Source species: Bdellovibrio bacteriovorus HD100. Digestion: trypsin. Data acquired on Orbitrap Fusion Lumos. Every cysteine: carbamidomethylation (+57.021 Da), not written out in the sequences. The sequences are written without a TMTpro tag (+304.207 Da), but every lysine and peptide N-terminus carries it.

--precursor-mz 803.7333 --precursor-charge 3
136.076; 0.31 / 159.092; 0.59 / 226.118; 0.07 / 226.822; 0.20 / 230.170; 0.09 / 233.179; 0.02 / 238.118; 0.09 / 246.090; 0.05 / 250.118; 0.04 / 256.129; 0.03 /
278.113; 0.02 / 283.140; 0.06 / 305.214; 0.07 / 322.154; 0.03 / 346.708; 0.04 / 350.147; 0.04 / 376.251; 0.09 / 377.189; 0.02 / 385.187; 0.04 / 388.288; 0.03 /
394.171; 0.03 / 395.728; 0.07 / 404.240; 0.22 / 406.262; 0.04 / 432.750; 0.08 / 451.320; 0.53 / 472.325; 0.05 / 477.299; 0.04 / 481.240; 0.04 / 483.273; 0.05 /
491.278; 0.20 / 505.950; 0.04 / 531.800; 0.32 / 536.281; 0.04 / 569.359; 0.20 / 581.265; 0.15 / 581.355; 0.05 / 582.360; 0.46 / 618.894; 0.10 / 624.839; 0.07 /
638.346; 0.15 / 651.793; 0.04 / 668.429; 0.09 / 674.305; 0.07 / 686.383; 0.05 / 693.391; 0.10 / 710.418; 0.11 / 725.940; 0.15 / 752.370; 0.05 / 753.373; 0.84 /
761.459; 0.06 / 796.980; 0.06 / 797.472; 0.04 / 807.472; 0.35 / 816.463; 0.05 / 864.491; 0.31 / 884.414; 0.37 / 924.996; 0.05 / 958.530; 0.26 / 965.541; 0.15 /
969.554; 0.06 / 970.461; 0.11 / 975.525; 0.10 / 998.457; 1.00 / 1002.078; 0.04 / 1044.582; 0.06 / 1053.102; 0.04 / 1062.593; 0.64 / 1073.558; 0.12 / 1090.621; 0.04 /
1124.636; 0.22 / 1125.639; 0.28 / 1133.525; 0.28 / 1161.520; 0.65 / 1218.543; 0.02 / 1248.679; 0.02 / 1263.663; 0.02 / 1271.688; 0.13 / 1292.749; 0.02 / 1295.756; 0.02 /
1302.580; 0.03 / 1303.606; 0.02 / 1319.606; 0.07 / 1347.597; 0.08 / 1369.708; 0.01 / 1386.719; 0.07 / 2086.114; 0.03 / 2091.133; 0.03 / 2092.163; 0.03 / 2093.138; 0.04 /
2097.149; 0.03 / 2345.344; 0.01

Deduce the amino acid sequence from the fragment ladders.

A precursor at m/z 803.7333 with charge 3+ means a neutral mass of 2408.178 Da.

y ions in order from the C-terminus, measured from water plus a proton (19.018):
y1 451.320: +432.302 = K(+304.21)
y2 582.360: +131.040 = M
y3 710.418: +128.058 = Q
y4 807.472: +97.054 = P
y5 864.491: +57.019 = G
y6 965.541: +101.050 = T
y7 1062.593: +97.052 = P
y8 1248.679: +186.086 = W
Subtracting the last y ion from MH+: 1160.51 = a stretch that the mass alone does not identify

The b series is read from the N-terminus and starts from a proton (1.007):
b1 376.251: +375.244 = A with the terminal +304.21
b2 491.278: +115.027 = D
b3 638.346: +147.068 = F
b4 753.373: +115.027 = D
b5 884.414: +131.041 = M
b6 998.457: +114.043 = N
b7 1161.520: +163.063 = Y
b8 1347.597: +186.077 = W

The peptide in the match is ADFDMNYWPTGPQMK, at 2408.179 Da by calculation.

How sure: very strong
Peak identities:
451.320,y1 +K
582.360,y2 +M
710.418,y3 +Q
807.472,y4 +P
404.240,y4^2
864.491,y5 +G
432.750,y5^2
965.541,y6 +T
483.273,y6^2
1062.593,y7 +P
531.800,y7^2
1248.679,y8 +W
624.839,y8^2
376.251,b1 +A
491.278,b2 +D
638.346,b3 +F
753.373,b4 +D
884.414,b5 +M
998.457,b6 +N
1161.520,b7 +Y
1347.597,b8 +W
693.391,y3-NH3
395.728,y4-NH3^2
1044.582,y7-H2O
970.461,a6
1133.525,a7
1319.606,a8
226.118,internal PQ
238.118,internal PTG-H2O
246.090,internal MN
250.118,internal NY-CO
256.129,internal PTG
278.113,internal NY
283.140,internal GPQ
322.154,internal YW-CO
350.147,internal YW
385.187,internal WPT
481.240,internal PTGPQ
136.076,imm. Y
159.092,imm. W
305.214,intact tag
Likely also present: TALKDVVDAATNEVVVR/3 at m/z 803.47, with y4 472.325, b2 477.299, y9 958.530, y10 1073.558, y12 1271.688, y13 1386.719